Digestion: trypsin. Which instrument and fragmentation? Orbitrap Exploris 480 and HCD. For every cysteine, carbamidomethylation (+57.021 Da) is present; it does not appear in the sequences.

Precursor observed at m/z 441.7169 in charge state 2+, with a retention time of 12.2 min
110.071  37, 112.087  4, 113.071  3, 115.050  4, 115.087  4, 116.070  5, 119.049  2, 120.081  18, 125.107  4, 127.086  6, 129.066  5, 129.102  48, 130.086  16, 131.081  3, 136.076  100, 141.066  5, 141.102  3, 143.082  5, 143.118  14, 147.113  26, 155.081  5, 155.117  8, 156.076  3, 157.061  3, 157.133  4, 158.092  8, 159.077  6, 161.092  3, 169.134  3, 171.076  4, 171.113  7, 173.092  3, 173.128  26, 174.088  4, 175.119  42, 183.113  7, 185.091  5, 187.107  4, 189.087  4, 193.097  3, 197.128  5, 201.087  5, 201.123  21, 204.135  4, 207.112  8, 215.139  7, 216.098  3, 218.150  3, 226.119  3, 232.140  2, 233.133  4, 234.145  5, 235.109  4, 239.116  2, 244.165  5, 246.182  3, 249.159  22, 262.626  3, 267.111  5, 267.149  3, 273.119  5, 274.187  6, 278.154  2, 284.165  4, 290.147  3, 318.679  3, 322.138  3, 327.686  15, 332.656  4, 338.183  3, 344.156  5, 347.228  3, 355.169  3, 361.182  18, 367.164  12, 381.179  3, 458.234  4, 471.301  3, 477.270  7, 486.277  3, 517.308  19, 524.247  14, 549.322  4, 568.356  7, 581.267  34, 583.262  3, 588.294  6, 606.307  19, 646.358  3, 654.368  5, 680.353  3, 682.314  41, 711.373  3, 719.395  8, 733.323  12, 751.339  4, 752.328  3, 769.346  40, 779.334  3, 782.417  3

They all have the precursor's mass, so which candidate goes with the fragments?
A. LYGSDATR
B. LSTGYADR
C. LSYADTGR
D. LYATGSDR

Result: B, LSTGYADR.

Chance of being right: 99%
Matched peaks: 112.09 Imm-R-NH3 | 131.08 int TG-CO | 136.08 Imm-Y | 141.07 int TG-H2O | 158.09 y1-NH3+ | 159.08 int TG | 161.09 int ST-CO | 171.08 int ST-H2O | 173.13 a2+ | 175.12 y1+ | 183.11 b2-H2O+ | 189.09 int ST | 201.12 b2+ | 207.11 int YA-CO | 235.11 int YA | 262.63 y4++ | 273.12 y2-NH3+ | 290.15 y2+ | 322.14 int TGY | 332.66 y6-H2O++ | 344.16 y3-NH3+ | 361.18 y3+ | 524.25 y4+ | 581.27 y5+ | 682.31 y6+ | 751.34 y7-H2O+ | 769.35 y7+